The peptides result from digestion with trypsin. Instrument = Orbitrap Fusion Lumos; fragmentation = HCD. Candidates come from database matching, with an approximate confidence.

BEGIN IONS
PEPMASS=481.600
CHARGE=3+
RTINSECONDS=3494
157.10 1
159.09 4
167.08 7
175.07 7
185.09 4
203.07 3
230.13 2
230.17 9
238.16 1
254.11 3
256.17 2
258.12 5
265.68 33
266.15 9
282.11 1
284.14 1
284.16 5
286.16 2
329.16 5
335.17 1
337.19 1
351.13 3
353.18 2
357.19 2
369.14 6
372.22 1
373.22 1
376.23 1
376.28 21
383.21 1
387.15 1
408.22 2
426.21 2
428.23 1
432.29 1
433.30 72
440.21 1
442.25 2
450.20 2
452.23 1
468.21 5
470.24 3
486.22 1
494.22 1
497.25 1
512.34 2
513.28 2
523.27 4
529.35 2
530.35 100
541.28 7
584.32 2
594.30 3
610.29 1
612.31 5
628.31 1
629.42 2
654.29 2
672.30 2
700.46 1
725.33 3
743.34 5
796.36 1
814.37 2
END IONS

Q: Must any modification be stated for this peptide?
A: Yes. Modification entry: a TMT 6/10/11-plex tag on K12.

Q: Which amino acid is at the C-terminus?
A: Lysine, written K.

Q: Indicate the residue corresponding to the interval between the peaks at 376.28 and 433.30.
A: The two peaks differ by 57.02; this matches glycine (G), residue mass 57.02.

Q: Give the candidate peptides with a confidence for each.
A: DSPSVWAAVPGK(tmt) (very strong)

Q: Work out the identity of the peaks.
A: 530.35 (y3), 433.30 (y2), 265.68 (y3²⁺), 376.28 (y1), 266.15 (int. PSV-H2O), 230.17 (cleaved tag), 167.08 (int. SP-H2O), 175.07 (a2), 541.28 (int. PSVWA), 369.14 (b4-H2O), 468.21 (b5-H2O), 258.12 (int. WA), 612.31 (int. PSVWAA), 329.16 (int. WAA), 284.16 (int. PSV), 743.34 (b7), 185.09 (int. SP), 159.09 (imm. W), 203.07 (b2), 470.24 (int. PSVW), 725.33 (b7-H2O), 672.30 (b6), 814.37 (b8), 357.19 (int. VWA), 629.42 (y4), 654.29 (b6-H2O), 286.16 (int. VW), 512.34 (y3-H2O), 230.13 (int. WA-CO), 796.36 (b8-H2O), 282.11 (b3-H2O), 157.10 (int. SP-CO), 428.23 (int. VWAA), 387.15 (b4), 700.46 (y5), 486.22 (b5)